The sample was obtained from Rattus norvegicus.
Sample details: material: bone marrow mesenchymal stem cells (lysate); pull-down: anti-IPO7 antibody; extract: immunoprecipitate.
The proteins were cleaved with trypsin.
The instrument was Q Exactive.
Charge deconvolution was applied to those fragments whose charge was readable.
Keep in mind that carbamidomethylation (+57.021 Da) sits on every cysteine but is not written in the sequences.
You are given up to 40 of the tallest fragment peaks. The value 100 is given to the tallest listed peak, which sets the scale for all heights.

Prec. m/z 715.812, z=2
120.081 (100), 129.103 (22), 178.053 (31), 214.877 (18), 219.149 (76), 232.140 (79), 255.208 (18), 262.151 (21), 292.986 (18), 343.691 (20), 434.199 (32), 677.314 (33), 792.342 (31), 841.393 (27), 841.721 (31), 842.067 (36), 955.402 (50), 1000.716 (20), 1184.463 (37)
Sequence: FVNDYDKDSDGR (99%)
PTMs: none
Calculated monoisotopic mass: 1429.6110 Da
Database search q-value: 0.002
Protein match: Reticulocalbin-2 (Rcn2, Q62703)
Species: Rattus norvegicus
Stretches of unproven order: F1-V2, N3-D4, K7-D8, S9-D10, G11-R12
Fragment matches: 120.081 imm. F, 219.149 a2, 232.140 y2, 434.199 y4, 677.314 y6, 792.342 y7, 955.402 y8, 1184.463 y10